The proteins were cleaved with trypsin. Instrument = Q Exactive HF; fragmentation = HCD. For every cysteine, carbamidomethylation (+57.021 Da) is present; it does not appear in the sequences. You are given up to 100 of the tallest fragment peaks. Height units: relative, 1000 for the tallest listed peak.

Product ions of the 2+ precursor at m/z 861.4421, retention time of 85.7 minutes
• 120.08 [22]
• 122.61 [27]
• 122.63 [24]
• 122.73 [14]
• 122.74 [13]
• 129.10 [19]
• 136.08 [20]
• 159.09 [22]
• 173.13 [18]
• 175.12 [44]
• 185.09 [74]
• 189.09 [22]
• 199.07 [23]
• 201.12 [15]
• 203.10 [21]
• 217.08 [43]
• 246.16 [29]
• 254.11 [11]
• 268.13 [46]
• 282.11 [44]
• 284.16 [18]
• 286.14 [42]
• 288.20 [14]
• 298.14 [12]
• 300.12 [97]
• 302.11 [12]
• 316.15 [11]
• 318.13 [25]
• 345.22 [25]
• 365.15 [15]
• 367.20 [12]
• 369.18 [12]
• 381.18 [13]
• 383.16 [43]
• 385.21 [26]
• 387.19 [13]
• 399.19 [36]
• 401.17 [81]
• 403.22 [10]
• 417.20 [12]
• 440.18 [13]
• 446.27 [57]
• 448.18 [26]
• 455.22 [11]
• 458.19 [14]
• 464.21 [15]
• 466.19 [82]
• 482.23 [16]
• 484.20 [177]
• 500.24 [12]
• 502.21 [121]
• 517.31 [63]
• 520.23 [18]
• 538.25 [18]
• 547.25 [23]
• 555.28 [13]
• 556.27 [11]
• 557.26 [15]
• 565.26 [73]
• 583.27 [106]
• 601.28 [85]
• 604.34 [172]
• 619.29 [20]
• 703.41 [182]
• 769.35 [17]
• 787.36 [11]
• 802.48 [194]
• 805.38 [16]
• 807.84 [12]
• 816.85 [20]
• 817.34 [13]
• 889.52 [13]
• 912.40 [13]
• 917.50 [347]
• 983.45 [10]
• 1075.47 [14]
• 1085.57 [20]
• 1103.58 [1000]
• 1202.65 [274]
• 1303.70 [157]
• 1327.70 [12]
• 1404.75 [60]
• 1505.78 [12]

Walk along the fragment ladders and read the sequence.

The precursor, m/z 861.4421 with charge state 2+, has neutral mass 1720.870 Da.

Beginning at water plus a proton (19.018), read the y ions from the C-terminus:
y1 175.12: +156.10 = R
y2 246.16: +71.04 = A
y3 345.22: +99.06 = V
y4 446.27: +101.05 = T
y5 517.31: +71.04 = A
y6 604.34: +87.03 = S
y7 703.41: +99.07 = V
y8 802.48: +99.07 = V
y9 917.50: +115.02 = D
y10 1103.58: +186.08 = W
y11 1202.65: +99.07 = V
y12 1303.70: +101.05 = T
y13 1404.75: +101.05 = T
y14 1505.78: +101.03 = T
Beyond the last y ion, up to the whole peptide (MH+): 216.10 = an open gap

b ladder from the N-terminus, baseline proton = 1.007:
b2 217.08: +216.07 = a gap that fits D + T, or E + S (order open)
b3 318.13: +101.05 = T
b5 520.23: +202.10 = a mass that would fit T + T
b6 619.29: +99.06 = V
b7 805.38: +186.09 = W

The steps fix [216.07]TTTVWDVVSATVAR, where a mass stands for residues that they leave open.

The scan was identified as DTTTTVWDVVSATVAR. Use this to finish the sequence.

DT accounts for the 216.07 gap (calc. 216.075).
Its calculated mass is 1720.863 Da, and the precursor gives 1720.870.

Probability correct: 99%
Assignments: 175.12 y1; 246.16 y2; 345.22 y3; 446.27 y4; 517.31 y5; 604.34 y6; 703.41 y7; 802.48 y8; 917.50 y9; 1103.58 y10; 1202.65 y11; 1303.70 y12; 1404.75 y13; 1505.78 y14; 217.08 b2; 318.13 b3; 520.23 b5; 619.29 b6; 805.38 b7; 1085.57 y10-H2O; 199.07 b2-H2O; 300.12 b3-H2O; 401.17 b4-H2O; 502.21 b5-H2O; 601.28 b6-H2O; 787.36 b7-H2O; 189.09 a2; 173.13 int(TV-CO); 185.09 int(TT-H2O); 201.12 int(TV); 203.10 int(TT); 302.11 int(WD); 403.22 int(TTTV); 159.09 imm. W